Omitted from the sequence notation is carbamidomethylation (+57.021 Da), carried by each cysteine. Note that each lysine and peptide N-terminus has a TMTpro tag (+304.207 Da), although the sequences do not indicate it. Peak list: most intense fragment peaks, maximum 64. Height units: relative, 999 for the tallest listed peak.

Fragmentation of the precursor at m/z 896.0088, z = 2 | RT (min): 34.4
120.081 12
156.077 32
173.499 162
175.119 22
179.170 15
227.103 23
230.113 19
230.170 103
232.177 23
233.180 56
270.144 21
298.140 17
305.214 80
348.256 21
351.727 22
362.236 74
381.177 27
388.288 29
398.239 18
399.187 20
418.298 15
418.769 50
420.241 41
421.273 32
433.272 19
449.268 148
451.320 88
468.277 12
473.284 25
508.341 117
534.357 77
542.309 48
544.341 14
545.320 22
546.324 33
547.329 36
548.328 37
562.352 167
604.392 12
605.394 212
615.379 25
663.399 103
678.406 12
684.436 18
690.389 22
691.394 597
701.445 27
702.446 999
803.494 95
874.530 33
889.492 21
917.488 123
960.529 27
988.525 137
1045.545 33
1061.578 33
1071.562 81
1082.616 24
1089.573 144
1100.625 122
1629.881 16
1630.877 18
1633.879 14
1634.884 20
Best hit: GSLEPEATPPGK
Probability correct: 99%
Other contenders: none
Elemental formula: C67[13C]14H133N15[15N]4O25 | Precursor error: -2.3 ppm | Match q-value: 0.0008 | Protein match: MPN domain containing (Mpnd, A0A8J8XFB8) | Protein positions: 204-215 | Taxon: Rattus norvegicus | Measured neutral mass: 1790.003 Da | Order not fixed by the main ion series: P5-E6
Interpreted peaks:
120.081 12 ?
156.077 32 ?
173.499 162 ?
175.119 22 ?
179.170 15 ?
227.103 23 internal-EP
230.113 19 ?
230.170 103 ?
232.177 23 ?
233.180 56 ?
270.144 21 internal-ATP
298.140 17 internal-PEA
305.214 80 whole tag
348.256 21 ?
351.727 22 ?
362.236 74 b1
381.177 27 ?
388.288 29 ?
398.239 18 ?
399.187 20 internal-PEAT
418.298 15 ?
418.769 50 ?
420.241 41 ?
421.273 32 a2
433.272 19 ?
449.268 148 b2
451.320 88 y1
468.277 12 ?
473.284 25 ?
508.341 117 y2
534.357 77 a3
542.309 48 y8-17(2+)
544.341 14 b3-18
545.320 22 ?
546.324 33 ?
547.329 36 ?
548.328 37 ?
562.352 167 b3
604.392 12 ?
605.394 212 y3
615.379 25 ?
663.399 103 a4
678.406 12 ?
684.436 18 y4-18
690.389 22 ?
691.394 597 b4
701.445 27 ?
702.446 999 y4
803.494 95 y5
874.530 33 y6
889.492 21 a6
917.488 123 b6
960.529 27 a7
988.525 137 b7
1045.545 33 ?
1061.578 33 a8
1071.562 81 b8-18
1082.616 24 y8-18
1089.573 144 b8
1100.625 122 y8
1629.881 16 ?
1630.877 18 ?
1633.879 14 ?
1634.884 20 ?

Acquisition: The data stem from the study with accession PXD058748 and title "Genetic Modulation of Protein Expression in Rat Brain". The material is from Rattus norvegicus. The digesting enzyme was trypsin. Which instrument and fragmentation? Orbitrap Fusion and HCD.